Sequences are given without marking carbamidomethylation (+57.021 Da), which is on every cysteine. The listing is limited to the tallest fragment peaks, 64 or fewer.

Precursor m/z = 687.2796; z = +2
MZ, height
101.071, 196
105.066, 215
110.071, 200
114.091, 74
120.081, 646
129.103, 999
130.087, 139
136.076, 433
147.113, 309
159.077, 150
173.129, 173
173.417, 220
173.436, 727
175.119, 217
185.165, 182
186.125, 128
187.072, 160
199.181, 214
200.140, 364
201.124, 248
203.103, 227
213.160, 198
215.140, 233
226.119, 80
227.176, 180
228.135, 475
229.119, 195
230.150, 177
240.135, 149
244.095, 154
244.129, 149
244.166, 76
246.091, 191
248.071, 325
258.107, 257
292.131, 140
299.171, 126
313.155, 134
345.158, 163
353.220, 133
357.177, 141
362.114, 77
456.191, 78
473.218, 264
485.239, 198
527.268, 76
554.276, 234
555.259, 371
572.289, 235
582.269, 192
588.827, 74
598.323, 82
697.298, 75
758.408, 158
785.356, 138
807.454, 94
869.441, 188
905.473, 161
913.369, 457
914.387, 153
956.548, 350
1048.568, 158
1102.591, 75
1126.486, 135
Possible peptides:
* SCNVSEDFEMR, 99%
Modifications: only the fixed ones; Formula: C54H84N16O22S2; Monoisotopic mass: 1372.5388 Da; Precursor error: +4.3 ppm; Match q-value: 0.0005; Measured neutral mass: 1372.545 Da; Order taken from the database: S1-C2, S5-E6, F8-M10
Annotation:
m/z 120.081: F immonium
m/z 175.119: y_1
m/z 248.071: b_2
m/z 362.114: b_3
m/z 582.269: y_4
m/z 697.298: y_5
m/z 913.369: y_7
m/z 1126.486: y_9

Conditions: Material from Arabidopsis thaliana was analysed. Experimental condition: strain: T87 cell line; material: cultured cells; genotype: stably expressing 3xFLAG-10xHis-NRPE1 and GFP; extract: anti-FLAG affinity purified Pol V complex; medium: JPL3 medium. Digestion was done with trypsin. Acquisition: HCD on Q Exactive.